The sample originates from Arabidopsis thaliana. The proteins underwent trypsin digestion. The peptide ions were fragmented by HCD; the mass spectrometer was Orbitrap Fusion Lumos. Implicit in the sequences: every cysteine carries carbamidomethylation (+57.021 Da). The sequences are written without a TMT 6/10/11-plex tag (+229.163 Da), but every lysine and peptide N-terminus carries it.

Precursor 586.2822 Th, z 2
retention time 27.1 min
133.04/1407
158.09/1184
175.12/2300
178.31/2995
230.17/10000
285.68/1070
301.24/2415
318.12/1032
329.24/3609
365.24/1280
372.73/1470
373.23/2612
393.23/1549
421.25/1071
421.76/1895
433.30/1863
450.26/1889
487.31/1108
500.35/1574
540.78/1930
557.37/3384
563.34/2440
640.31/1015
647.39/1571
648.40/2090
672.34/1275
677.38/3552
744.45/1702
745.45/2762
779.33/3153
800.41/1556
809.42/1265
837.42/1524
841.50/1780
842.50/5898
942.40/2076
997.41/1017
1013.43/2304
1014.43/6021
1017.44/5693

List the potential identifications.
YGLNCCR
Confidence in the match: 0.99

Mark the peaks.
mz,ion
133.04,immonium C(cam)
158.09,y1-NH3
175.12,y1
230.17,tag ion
318.12,y2-NH3
365.24,a1
393.23,b1
450.26,b2
563.34,b3
677.38,b4
779.33,y6
809.42,a5
837.42,b5

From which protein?
Small ribosomal subunit protein uS14z/uS14y/uS14x (RPS29A, Q680P8), residues 34 to 40 (not unique: other genes encoding it, 4).

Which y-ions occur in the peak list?
y1 and y6.

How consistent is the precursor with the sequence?
The theoretical m/z is 586.2811, which gives an error of +1.8 ppm.